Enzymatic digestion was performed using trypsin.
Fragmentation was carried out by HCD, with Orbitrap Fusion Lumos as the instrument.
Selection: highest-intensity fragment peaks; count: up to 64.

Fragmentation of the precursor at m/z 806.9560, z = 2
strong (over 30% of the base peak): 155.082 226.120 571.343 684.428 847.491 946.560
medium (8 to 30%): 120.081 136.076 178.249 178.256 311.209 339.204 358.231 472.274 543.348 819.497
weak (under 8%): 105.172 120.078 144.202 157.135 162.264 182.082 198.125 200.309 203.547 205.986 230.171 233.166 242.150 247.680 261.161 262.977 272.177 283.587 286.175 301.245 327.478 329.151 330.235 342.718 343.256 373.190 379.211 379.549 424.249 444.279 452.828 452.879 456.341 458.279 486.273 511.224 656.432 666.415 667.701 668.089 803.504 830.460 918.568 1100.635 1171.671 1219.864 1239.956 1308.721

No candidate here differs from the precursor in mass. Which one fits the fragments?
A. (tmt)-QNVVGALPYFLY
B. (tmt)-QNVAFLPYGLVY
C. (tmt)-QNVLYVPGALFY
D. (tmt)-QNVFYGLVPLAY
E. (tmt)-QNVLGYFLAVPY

Best fit: C
Matching b and y ions: 5 for A, 4 for B, 10 for C, 4 for D and 5 for E.

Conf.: confident, 99%
Assignments: 182.082 = y1, 329.151 = y2, 358.231 = b1, 472.274 = b2, 571.343 = b3, 684.428 = b4, 847.491 = b5, 946.560 = b6, 1100.635 = b8, 1171.671 = b9, 666.415 = b4-H2O, 830.460 = b5-NH3, 330.235 = a1, 444.279 = a2, 543.348 = a3, 656.432 = a4, 819.497 = a5, 918.568 = a6, 155.082 = internal-PG, 226.120 = internal-PGA, 233.166 = internal-LF-CO, 242.150 = internal-GAL, 261.161 = internal-LF, 339.204 = internal-PGAL, 486.273 = internal-PGALF, 120.081 = imm. F, 136.076 = imm. Y, 230.171 = tag ion